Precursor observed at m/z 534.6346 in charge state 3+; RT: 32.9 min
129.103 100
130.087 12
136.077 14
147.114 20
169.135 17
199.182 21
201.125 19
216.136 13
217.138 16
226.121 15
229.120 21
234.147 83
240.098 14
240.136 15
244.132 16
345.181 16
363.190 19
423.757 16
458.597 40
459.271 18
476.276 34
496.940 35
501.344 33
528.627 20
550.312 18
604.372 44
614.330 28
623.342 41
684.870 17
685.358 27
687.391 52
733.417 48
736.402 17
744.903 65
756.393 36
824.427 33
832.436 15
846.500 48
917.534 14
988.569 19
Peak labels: 129.103 y1-H2O, 234.147 y2, 744.903 y13++, 687.391 y12++, 733.417 y6, 846.500 y7, 604.372 y5, 623.342 y11++, 458.597 y12+++, 756.393 b7, 496.940 y13+++, 476.276 y4, 614.330 y11-H2O++, 685.358 b6, 229.120 b2, 147.114 y1, 528.627 precursor-H2O+++, 201.125 a2, 988.569 y9, 363.190 y3, 550.312 y10-NH3++, 459.271 y8++, 684.870 b12++, 345.181 y3-H2O, 423.757 y7++, 244.132 internal DK, 917.534 y8, 216.136 y2-H2O, 130.087 y1-NH3
Proposed peptide: LDKEQAALEKIESK - 99%
Mass error: +9.2 ppm
Share of listed intensity explained: 82%
Measured neutral mass: 1600.882 Da

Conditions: Species of origin: Homo sapiens. Protein digestion was performed with trypsin. For these spectra the fragmentation method was HCD.